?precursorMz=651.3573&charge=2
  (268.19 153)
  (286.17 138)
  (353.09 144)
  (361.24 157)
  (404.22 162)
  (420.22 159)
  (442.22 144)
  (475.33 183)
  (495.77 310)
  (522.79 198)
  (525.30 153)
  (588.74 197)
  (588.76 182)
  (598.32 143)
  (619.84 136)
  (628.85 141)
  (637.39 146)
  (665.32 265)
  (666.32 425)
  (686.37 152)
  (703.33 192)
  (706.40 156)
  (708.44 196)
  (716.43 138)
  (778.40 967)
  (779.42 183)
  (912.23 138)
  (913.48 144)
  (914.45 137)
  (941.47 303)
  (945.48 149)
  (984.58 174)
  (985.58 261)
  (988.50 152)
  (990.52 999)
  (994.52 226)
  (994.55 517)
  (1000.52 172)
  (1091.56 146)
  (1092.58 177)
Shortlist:
1. [Carbamidomethyl]-HLLDELYITK	very low, 35%
2. H[Carbamidomethyl]LLDELYITK	very low, 5%
The fragments leave the site open.
Ions assigned under the best match: b6 = 778.40, y8 = 994.55, b7 = 941.47, b5 = 665.32, y3 = 361.24, y5 = 637.39, a7 = 913.48

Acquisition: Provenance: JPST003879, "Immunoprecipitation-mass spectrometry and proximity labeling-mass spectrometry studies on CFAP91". The sample material stems from Mus musculus. Conditions of this sample: method: nanoLC-MS/MS, timsTOF Pro. Protein digestion was performed with trypsin.